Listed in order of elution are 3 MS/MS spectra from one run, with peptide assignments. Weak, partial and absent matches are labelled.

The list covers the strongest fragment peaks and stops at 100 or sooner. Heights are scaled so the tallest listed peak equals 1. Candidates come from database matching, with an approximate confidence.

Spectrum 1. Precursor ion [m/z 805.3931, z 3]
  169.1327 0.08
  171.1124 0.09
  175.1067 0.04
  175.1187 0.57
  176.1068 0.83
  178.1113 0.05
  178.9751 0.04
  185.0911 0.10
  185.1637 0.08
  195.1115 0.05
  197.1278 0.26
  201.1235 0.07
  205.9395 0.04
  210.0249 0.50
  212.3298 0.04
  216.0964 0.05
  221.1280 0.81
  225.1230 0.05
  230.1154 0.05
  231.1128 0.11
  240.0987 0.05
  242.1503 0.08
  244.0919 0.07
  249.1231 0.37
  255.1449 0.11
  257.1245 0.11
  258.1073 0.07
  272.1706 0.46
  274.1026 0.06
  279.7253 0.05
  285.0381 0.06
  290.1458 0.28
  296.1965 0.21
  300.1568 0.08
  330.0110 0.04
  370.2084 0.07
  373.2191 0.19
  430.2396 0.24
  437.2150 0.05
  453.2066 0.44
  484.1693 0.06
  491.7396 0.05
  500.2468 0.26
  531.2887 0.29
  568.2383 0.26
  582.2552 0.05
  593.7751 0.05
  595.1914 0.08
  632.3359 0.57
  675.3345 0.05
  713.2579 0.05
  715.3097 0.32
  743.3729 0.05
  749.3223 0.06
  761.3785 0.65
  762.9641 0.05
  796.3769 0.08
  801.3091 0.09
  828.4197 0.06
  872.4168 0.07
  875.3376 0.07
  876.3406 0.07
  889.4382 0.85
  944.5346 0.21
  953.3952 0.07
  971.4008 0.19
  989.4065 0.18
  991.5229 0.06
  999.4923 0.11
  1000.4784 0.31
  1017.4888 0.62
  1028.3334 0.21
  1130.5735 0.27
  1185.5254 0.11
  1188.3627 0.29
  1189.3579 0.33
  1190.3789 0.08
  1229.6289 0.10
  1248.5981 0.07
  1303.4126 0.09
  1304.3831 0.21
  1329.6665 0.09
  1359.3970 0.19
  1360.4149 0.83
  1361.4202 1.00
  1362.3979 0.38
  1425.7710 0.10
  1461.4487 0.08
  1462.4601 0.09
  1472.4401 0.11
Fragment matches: {"171.1124": "b2", "175.1187": "y1", "178.1113": "y3-18^2+", "255.1449": "y2-17", "272.1706": "y2", "296.1965": "internal-PVV", "300.1568": "b3", "370.2084": "internal-IQQ", "373.2191": "y3", "430.2396": "y4", "500.2468": "y9-18^2+", "531.2887": "y5", "632.3359": "y6", "743.3729": "y7-18", "761.3785": "y7", "872.4168": "y8-17", "889.4382": "y8", "971.4008": "b9-18", "989.4065": "b9", "999.4923": "y9-18", "1000.4784": "y9-17", "1017.4888": "y9", "1130.5735": "y10", "1185.5254": "b11", "1425.7710": "y13"}
What it could be:
1. AVEEN[Deamidated]QESTPVVIQQETTGTPR, 65%
2. AVEENQ[Deamidated]ESTPVVIQQETTGTPR, 30%
From protein: Fibronectin (FN1, P02751); Organism: Homo sapiens

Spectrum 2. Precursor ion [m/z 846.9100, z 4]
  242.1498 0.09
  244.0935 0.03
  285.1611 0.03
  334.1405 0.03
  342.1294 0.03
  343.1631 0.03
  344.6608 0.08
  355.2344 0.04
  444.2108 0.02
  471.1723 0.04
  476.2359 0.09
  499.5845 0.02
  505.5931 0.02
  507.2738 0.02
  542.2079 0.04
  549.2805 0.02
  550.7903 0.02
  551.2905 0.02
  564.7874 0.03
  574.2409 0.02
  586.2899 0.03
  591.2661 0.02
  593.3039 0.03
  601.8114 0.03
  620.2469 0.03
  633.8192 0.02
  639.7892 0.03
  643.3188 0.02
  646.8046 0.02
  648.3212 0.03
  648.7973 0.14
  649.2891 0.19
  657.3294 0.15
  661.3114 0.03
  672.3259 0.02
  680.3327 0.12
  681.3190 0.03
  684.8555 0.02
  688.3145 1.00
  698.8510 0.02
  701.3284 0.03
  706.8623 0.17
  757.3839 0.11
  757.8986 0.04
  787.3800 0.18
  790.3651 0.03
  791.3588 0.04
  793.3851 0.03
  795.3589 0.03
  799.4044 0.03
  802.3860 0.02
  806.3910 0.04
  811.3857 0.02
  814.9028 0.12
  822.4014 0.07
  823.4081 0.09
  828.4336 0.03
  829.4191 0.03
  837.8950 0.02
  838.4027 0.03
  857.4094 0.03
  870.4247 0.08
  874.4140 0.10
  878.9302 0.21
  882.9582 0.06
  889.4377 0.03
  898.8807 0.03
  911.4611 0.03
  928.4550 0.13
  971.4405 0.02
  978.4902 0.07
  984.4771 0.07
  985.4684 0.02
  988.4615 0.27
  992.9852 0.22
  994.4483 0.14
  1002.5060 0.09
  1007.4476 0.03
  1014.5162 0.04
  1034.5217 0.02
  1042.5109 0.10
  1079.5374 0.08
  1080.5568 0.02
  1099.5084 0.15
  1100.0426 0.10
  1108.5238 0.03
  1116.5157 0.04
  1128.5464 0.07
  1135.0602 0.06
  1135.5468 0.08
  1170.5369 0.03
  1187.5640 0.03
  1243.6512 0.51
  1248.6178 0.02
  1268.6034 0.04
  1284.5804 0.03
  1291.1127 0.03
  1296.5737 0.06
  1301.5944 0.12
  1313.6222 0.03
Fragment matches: {"244.0935": "internal-DQ", "342.1294": "internal-PDE", "343.1631": "internal-DQV", "344.6608": "y6^2+", "444.2108": "internal-QVTD", "471.1723": "internal-PDEE", "476.2359": "y4", "542.2079": "internal-PDEEA", "564.7874": "b9^2+", "574.2409": "y5-17", "586.2899": "b15^3+", "591.2661": "y5", "593.3039": "b10^2+", "648.3212": "b11-18^2+", "657.3294": "b11^2+", "688.3145": "y6", "706.8623": "b12^2+", "757.3839": "b13^2+", "787.3800": "y7", "799.4044": "b6", "806.3910": "b14-17^2+", "814.9028": "b14^2+", "870.4247": "b15-17^2+", "874.4140": "y8", "878.9302": "b15^2+", "928.4550": "b7", "971.4405": "y9-17", "984.4771": "b17-17^2+", "988.4615": "y9", "992.9852": "b17^2+", "1042.5109": "b18^2+", "1099.5084": "y10-17", "1116.5157": "y10", "1128.5464": "b9", "1135.0602": "b20^2+", "1170.5369": "y11-17", "1187.5640": "y11", "1284.5804": "y12-17", "1291.1127": "b23-17^2+", "1301.5944": "y12", "1313.6222": "b11"}
What it could be:
1. RQKQEEESLGQVTDQVEVNAQNSVPDEEAK, 99%
Mass error: +0.9 ppm; Explained intensity: 57%; From protein: Caldesmon (CALD1, Q05682); Organism: Homo sapiens; Order not shown by the fragments: R1-E6, S8-L9, V16-E17, E27-K30

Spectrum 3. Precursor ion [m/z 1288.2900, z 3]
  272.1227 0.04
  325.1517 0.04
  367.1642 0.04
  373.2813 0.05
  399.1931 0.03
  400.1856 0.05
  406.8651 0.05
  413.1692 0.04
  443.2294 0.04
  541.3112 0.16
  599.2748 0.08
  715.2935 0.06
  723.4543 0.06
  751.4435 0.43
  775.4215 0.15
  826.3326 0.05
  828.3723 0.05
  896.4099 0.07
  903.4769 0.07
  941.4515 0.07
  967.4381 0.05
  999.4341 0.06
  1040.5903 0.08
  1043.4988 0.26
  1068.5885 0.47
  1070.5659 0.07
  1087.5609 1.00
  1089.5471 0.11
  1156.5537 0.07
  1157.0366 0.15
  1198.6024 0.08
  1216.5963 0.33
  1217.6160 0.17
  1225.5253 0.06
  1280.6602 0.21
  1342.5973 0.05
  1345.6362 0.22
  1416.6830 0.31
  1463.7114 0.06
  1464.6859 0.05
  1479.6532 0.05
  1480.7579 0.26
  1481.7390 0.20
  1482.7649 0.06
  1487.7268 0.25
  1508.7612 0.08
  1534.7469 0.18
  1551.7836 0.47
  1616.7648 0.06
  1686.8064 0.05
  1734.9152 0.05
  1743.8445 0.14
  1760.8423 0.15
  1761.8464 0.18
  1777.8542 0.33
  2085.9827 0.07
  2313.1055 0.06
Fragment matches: {"272.1227": "internal-AEA", "373.2813": "y3", "413.1692": "internal-PDAE", "443.2294": "y9-18^2+", "541.3112": "b4", "723.4543": "a6", "751.4435": "b6", "775.4215": "y7", "903.4769": "y9", "1040.5903": "a9", "1043.4988": "y22^2+", "1068.5885": "b9", "1087.5609": "y11", "1156.5537": "y24^2+", "1198.6024": "y12-18", "1216.5963": "y12", "1280.6602": "b11", "1345.6362": "y13", "1416.6830": "y14", "1463.7114": "b13-17", "1479.6532": "y30^2+", "1480.7579": "b13", "1487.7268": "y15", "1534.7469": "b14-17", "1551.7836": "b14", "1616.7648": "b33^2+", "1686.8064": "y17", "1743.8445": "y18", "1760.8423": "b16-17", "1761.8464": "b16-17 M+1", "1777.8542": "b16", "2085.9827": "y22"}
What it could be:
1. [Carbamyl]-IVERPLPGYPDAEAPEPSSAGAQAAEEPSGAGSEELIK, 99%
Mass error: -1.6 ppm; Explained intensity: 78%; From protein: Caveolae-associated protein 1 (CAVIN1, Q6NZI2); Organism: Homo sapiens; Order not shown by the fragments: I1-R4, P5-L6, P7-G8, P10-D11, A12-E13, P15-E16, P17-A20, A22-Q23, P28-S29, G30-A31, G32-S33, L36-K38

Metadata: The sample was obtained from Homo sapiens. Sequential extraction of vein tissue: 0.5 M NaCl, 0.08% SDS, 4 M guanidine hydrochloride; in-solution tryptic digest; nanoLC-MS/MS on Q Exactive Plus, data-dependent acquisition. Experimental condition: material: saphenous vein tissue; clinical group: varicose vein; extract: 4 M guanidine hydrochloride extract. Ions fragmented via HCD.